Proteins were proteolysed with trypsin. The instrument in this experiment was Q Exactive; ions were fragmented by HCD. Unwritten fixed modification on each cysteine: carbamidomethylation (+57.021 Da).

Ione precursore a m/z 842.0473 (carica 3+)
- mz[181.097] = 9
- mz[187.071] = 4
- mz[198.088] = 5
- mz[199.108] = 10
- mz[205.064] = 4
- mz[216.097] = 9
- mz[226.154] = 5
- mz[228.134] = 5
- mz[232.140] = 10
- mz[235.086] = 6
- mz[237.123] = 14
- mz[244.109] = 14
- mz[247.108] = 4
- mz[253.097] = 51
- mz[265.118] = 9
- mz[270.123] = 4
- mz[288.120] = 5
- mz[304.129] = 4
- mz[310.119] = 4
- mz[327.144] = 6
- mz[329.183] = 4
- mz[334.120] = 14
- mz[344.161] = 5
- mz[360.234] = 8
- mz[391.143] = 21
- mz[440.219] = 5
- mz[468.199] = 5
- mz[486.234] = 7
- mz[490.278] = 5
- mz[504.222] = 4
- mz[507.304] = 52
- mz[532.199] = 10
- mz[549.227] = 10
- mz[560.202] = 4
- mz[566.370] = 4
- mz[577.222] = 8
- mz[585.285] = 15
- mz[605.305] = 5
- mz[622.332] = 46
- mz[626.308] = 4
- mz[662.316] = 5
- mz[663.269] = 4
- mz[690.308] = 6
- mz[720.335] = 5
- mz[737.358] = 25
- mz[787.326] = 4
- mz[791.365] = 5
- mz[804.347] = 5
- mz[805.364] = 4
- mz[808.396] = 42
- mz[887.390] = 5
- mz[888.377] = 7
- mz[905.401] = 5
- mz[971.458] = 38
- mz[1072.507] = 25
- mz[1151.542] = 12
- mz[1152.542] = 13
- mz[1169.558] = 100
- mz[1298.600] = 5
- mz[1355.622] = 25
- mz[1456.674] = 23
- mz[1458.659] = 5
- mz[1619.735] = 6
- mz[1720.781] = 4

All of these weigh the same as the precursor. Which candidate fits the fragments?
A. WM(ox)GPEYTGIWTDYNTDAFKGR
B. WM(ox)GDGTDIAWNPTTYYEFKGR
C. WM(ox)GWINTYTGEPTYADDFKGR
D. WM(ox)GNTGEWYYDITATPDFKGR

C
Ion types: b and y; matched: 5 for A, 5 for B, 22 for C and 6 for D.

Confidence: firm
Peak assignments:
ion	m/z
internal-PT-H2O	181.097
internal-GE	187.071
internal-NT-H2O	198.088
internal-PT	199.108
internal-M(ox)G	205.064
internal-NT	216.097
internal-IN	228.134
y2	232.140
internal-TY-CO	237.123
internal-GW	244.109
internal-TY-H2O	247.108
internal-TY	265.118
b2-CH4SO	270.123
internal-TGE	288.120
b3-CH4SO	327.144
internal-INT	329.183
b2	334.120
y3	360.234
b3	391.143
y8^2	486.234
y4-NH3	490.278
y4	507.304
a4	549.227
b4	577.222
y10^2	585.285
y5-NH3	605.305
y5	622.332
b5-CH4SO	626.308
a5	662.316
b5	690.308
y6-NH3	720.335
y6	737.358
b6-NH3	787.326
y7-NH3	791.365
b6	804.347
y7	808.396
b7-H2O	887.390
b7-NH3	888.377
b7	905.401
y8	971.458
y9	1072.507
y10-H2O	1151.542
y10-NH3	1152.542
y10	1169.558
y11	1298.600
y12	1355.622
y13	1456.674
y14	1619.735
y15	1720.781